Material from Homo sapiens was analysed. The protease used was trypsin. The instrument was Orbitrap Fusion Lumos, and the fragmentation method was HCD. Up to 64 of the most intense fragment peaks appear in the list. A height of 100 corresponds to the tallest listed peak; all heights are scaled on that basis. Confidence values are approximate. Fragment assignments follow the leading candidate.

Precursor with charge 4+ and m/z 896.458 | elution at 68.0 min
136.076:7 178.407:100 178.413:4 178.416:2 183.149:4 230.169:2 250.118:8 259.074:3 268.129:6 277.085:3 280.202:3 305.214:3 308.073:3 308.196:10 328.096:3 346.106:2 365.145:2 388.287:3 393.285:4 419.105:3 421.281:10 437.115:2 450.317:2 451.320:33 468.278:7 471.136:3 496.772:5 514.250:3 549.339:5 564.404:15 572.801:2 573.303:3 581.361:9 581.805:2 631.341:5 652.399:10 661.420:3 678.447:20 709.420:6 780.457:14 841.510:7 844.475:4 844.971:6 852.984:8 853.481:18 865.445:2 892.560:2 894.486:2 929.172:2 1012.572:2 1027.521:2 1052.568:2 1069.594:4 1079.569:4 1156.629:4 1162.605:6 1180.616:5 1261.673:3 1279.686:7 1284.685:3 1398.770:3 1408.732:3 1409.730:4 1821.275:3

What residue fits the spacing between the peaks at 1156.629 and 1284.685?
Difference 128.056, in line with glutamine (Q) (residue mass 128.059).

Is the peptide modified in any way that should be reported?
Yes. Mods: a TMTpro tag on the N-terminus, oxidation on M12, carbamidomethylation on C13 and a TMTpro tag on K27.

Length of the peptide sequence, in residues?
Residues: 27.

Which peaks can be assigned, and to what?
imm(Y) 136.076 | internal EM(ox)-H2O 259.074 | internal EM(ox) 277.085 | whole tag 305.214 | internal M(ox)C(cam) 308.073 | internal PPI 308.196 | internal EM(ox)C(cam)-H2O 419.105 | internal PPII 421.281 | internal EM(ox)C(cam) 437.115 | y1 451.320 | b1 468.278 | internal M(ox)C(cam)Y 471.136 | internal PSTVE 514.250 | internal PPIIQ 549.339 | y2 564.404 | b2 581.361 | b3 652.399 | y3-NH3 661.420 | y3 678.447 | b4 709.420 | b5 780.457 | y4 841.510 | y13-NH3^2+ 844.475 | y13-NH3^2+ M+1 844.971 | y13^2+ 852.984 | y6 1012.572 | y7-NH3 1052.568 | y7 1069.594 | b8 1079.569 | y8 1156.629 | b9-H2O 1162.605 | b9 1180.616 | b10-H2O 1261.673 | b10 1279.686 | y9 1284.685 | b11 1408.732 | b11 M+1 1409.730

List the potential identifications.
(tmtpro)-YLAGADPSTVEM(ox)C(cam)YPPIIQSGGNYNLK(tmtpro)
Certainty: very high, 99%

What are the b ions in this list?
b1, b2, b3, b4, b5, b8, b9, b10 and b11.

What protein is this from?
FACT complex subunit SPT16 (SUPT16H, Q9Y5B9), residues 230 to 256.

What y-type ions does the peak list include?
y1, y2, y3, y4, y6, y7, y8, y9 and y13.

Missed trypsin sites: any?
No missed sites.